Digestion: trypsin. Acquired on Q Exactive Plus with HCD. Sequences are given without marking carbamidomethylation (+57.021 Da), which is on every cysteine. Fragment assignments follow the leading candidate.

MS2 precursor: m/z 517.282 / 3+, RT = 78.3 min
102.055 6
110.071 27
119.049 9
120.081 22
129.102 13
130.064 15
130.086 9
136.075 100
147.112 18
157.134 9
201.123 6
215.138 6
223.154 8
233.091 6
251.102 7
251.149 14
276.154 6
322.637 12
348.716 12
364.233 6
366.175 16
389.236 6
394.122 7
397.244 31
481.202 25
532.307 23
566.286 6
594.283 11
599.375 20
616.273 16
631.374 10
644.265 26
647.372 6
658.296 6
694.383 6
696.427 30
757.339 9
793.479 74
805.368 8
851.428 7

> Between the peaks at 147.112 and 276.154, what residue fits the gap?
Measured gap 129.042 versus residue mass 129.043: a match to glutamate (E).

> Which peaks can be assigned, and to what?
147.11 → y1+
276.15 → y2+
389.24 → y3+
599.38 → y5+
696.43 → y6+
348.72 → y6++
793.48 → y7+
397.24 → y7++
394.12 → b3+
644.27 → b5+
322.64 → b5++
129.10 → y1-H2O+
130.09 → y1-NH3+
251.10 → a2+
616.27 → a5+
223.15 → int(IH-CO)
251.15 → int(IH)
364.23 → int(IHI)
366.18 → int(DIH)
481.20 → int(DDIH)
647.37 → int(PPPILE)
102.06 → imm(E)
110.07 → imm(H)
136.08 → imm(Y)

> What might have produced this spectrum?
- YDDIHIPPPILEK [high, 99%]